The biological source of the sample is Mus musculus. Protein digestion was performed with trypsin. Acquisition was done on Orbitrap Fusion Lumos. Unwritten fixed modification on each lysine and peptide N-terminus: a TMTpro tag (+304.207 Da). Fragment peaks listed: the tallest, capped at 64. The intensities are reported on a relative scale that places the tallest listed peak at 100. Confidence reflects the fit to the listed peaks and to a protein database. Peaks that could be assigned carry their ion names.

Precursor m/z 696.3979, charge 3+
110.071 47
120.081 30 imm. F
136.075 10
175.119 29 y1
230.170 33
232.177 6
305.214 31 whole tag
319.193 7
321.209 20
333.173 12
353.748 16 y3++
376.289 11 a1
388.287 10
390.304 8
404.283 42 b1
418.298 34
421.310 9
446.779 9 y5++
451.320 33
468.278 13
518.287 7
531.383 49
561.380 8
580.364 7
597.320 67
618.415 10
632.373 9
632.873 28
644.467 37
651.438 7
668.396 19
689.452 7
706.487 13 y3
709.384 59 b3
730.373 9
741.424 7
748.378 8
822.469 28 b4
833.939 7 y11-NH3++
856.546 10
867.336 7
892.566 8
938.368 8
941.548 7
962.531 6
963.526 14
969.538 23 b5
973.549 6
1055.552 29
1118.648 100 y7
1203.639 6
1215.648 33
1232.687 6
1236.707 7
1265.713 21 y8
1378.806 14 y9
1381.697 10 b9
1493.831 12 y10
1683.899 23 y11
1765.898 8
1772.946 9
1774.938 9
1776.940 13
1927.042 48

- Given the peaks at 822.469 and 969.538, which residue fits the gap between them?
  Spacing 147.069 -> phenylalanine (F), residue mass 147.068.

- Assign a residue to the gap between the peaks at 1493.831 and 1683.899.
  Gap: 190.068 | Match: tryptophan (W) with oxidation to kynurenine | Residue mass: 190.074

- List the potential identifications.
    VW(kyn)DLFPEADKVR - 90%